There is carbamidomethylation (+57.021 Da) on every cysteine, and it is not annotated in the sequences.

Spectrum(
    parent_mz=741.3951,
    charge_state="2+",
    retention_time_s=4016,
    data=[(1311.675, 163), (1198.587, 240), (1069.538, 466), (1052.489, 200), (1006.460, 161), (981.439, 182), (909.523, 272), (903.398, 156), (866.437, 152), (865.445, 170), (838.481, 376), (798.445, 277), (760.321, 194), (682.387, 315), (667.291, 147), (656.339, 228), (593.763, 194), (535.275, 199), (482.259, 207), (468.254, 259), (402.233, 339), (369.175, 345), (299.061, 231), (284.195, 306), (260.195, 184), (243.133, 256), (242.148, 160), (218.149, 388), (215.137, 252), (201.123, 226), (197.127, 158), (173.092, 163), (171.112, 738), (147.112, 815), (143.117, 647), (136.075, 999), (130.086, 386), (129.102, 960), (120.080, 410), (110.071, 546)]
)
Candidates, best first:
1. AVLECAGVHDVLAK - 0.99
Modified residues: only the fixed ones | Elemental formula: C64H108N18O20S | Error: +3.3 ppm | Share of listed intensity explained: 61% | Bonds covered: 9 of 13 | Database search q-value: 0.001 | Measured neutral mass: 1480.776 Da
Labelled peaks:
129.10 y1-H2O
147.11 y1
171.11 b2
143.12 a2
110.07 imm H
1069.54 y10
218.15 y2
130.09 y1-NH3
838.48 y8
682.39 y6
284.20 b3
909.52 y9
243.13 internal LE
215.14 internal LE-CO
1198.59 y11
656.34 y12(2+)
201.12 y2-NH3
1052.49 b10
535.28 y10(2+)
1311.68 y12

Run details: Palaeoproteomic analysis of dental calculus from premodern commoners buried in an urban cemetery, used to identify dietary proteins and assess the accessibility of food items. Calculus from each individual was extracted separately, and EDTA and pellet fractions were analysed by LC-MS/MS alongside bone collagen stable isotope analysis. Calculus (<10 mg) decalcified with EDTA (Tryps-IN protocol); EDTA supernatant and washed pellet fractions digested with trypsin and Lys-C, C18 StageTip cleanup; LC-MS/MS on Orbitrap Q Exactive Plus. Experimental condition: organism: Homo sapiens; material: dental calculus (archaeological). The digest was prepared with trypsin. Fragmentation: HCD; instrument: Q Exactive Plus.